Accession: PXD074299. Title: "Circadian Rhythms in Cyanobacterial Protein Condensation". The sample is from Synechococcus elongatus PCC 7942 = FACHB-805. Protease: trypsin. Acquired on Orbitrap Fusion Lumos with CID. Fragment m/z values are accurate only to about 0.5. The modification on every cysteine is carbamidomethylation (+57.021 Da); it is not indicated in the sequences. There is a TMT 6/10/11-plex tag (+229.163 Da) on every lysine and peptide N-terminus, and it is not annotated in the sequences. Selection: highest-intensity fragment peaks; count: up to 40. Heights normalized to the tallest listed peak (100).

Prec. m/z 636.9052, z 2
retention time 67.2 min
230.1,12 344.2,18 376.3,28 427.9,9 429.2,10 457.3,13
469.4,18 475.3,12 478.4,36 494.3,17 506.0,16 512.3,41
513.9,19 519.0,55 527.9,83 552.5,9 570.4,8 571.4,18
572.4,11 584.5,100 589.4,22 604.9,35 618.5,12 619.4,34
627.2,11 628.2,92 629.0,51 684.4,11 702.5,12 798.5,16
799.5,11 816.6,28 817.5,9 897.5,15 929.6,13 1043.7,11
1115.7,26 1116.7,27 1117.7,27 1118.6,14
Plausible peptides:
- NLNLNVK [0.99]
PTMs: only the fixed ones
Formula: C51[13C]8H103N13[15N]2O15
Calculated monoisotopic mass: 1271.7967 Da
Bonds covered: 6 of 6
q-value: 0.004
Protein match: HTH-type transcriptional activator CmpR (cmpR, Q9F1R2)
Position in protein: 214-220
Peak labels: 344.2 [b1], 376.3 [y1], 429.2 [a2], 457.3 [b2], 475.3 [y2], 571.4 [b3], 589.4 [y3], 628.2 [precursor-H2O^2], 684.4 [b4], 702.5 [y4], 798.5 [b5], 816.6 [y5], 817.5 [y5 13C], 897.5 [b6], 929.6 [y6]